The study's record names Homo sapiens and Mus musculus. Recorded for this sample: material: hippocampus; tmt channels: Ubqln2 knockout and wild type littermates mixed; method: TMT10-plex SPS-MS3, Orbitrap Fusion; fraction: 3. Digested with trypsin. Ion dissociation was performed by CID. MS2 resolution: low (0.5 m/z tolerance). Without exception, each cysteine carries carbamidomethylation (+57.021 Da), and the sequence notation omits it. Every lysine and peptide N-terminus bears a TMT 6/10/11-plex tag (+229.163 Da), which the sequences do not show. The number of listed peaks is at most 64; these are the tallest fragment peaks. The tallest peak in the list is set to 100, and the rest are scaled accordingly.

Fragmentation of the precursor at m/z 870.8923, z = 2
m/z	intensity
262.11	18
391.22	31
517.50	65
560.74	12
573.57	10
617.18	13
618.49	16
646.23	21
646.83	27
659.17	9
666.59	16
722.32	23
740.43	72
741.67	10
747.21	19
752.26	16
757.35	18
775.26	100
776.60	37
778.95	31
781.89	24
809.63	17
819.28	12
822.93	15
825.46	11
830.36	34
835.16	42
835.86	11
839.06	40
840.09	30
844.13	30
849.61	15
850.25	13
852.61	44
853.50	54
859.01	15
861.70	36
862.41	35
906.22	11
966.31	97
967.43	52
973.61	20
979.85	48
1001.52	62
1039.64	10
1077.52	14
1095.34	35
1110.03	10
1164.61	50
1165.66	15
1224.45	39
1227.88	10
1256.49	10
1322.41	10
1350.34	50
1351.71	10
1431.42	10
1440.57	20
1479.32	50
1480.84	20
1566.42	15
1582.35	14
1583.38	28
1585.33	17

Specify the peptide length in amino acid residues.
13 residues.

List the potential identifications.
ASEEEPEYGEESR [99%]

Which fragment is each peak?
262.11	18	y2
391.22	31	y3
517.50	65	b3
560.74	12	unknown
573.57	10	unknown
617.18	13	unknown
618.49	16	unknown
646.23	21	b4
646.83	27	unknown
659.17	9	unknown
666.59	16	unknown
722.32	23	y6-18
740.43	72	y6
741.67	10	unknown
747.21	19	a5
752.26	16	unknown
757.35	18	b5-18
775.26	100	b5
776.60	37	unknown
778.95	31	unknown
781.89	24	unknown
809.63	17	unknown
819.28	12	unknown
822.93	15	unknown
825.46	11	unknown
830.36	34	unknown
835.16	42	unknown
835.86	11	unknown
839.06	40	unknown
840.09	30	unknown
844.13	30	unknown
849.61	15	unknown
850.25	13	unknown
852.61	44	unknown
853.50	54	unknown
859.01	15	unknown
861.70	36	precursor-18^2+
862.41	35	unknown
906.22	11	unknown
966.31	97	y8
967.43	52	y8 13C
973.61	20	unknown
979.85	48	unknown
1001.52	62	b7
1039.64	10	unknown
1077.52	14	unknown
1095.34	35	y9
1110.03	10	unknown
1164.61	50	b8
1165.66	15	b8 13C
1224.45	39	y10
1227.88	10	unknown
1256.49	10	unknown
1322.41	10	unknown
1350.34	50	b10
1351.71	10	unknown
1431.42	10	unknown
1440.57	20	y12
1479.32	50	unknown
1480.84	20	unknown
1566.42	15	b12
1582.35	14	unknown
1583.38	28	unknown
1585.33	17	unknown

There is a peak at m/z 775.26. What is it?
The peak at m/z 775.26 is assigned to b5, which represents the first 5 residues (ASEEE), charge 1+.